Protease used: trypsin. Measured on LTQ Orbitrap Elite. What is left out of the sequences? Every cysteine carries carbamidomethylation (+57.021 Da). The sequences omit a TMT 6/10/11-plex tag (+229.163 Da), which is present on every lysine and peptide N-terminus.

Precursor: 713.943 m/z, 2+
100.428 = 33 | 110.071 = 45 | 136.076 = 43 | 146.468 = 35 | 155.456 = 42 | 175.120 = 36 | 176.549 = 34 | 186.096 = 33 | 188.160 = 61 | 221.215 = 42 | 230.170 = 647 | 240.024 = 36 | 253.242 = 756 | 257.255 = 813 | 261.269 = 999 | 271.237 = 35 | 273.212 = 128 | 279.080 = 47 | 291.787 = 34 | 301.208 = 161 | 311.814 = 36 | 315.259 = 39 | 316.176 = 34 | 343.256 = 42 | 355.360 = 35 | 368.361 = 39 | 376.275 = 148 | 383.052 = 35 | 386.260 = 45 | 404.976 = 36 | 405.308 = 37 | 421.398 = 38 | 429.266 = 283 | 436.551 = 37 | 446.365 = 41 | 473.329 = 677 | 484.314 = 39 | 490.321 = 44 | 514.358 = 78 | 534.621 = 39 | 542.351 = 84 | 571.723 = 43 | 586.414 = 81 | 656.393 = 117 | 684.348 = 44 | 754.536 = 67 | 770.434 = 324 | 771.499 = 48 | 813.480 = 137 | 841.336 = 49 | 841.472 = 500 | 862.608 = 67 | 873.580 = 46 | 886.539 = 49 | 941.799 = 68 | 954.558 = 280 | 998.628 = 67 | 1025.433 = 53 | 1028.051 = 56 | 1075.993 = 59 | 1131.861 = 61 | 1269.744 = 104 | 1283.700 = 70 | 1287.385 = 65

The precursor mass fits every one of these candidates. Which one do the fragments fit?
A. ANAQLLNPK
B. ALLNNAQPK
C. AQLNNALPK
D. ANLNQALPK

Option C.

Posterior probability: 99%
Fragment annotation: 230.170 is tag ion; 273.212 is a1; 301.208 is b1; 376.275 is y1; 429.266 is b2; 473.329 is y2; 514.358 is a3; 542.351 is b3; 586.414 is y3; 656.393 is b4; 770.434 is b5; 771.499 is y5; 813.480 is a6; 841.472 is b6; 954.558 is b7; 998.628 is y7